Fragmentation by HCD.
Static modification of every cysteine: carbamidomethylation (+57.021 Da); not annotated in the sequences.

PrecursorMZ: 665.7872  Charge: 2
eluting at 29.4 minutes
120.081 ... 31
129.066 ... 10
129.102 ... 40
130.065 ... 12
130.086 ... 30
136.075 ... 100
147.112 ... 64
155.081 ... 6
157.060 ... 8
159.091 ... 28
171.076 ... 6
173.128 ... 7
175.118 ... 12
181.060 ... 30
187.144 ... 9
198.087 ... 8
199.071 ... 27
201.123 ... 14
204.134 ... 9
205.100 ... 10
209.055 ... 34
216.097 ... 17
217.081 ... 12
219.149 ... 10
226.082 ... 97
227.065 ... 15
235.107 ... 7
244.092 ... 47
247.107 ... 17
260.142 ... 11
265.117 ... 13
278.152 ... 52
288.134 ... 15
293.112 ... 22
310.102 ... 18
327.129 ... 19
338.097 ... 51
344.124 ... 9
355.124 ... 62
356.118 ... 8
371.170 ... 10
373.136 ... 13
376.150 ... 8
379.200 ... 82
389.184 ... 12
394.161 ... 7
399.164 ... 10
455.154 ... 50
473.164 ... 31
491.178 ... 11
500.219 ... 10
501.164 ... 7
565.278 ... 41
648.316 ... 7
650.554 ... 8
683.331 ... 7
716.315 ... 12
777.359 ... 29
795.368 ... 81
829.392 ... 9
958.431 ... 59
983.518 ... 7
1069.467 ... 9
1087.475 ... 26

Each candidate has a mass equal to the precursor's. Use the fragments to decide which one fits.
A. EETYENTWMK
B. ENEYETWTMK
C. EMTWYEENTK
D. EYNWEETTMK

Answer: B, ENEYETWTMK. Matched b and y ions by option: 3 for A, 9 for B, 1 for C and 4 for D.

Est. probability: 0.99
Matched peaks: 129.102 y1-H2O; 130.086 y1-NH3; 136.075 Imm-Y; 147.112 y1; 159.091 Imm-W; 216.097 a2; 226.082 b2-H2O; 227.065 b2-NH3; 244.092 b2; 260.142 y2-H2O; 265.117 internal EY-CO; 278.152 y2; 288.134 internal TW; 293.112 internal EY; 355.124 b3-H2O; 373.136 b3; 376.150 internal YET-H2O; 379.200 y3; 389.184 y6-H2O^2; 394.161 internal YET; 565.278 y4; 648.316 y5-H2O; 777.359 y6-H2O; 795.368 y6; 958.431 y7; 1069.467 y8-H2O; 1087.475 y8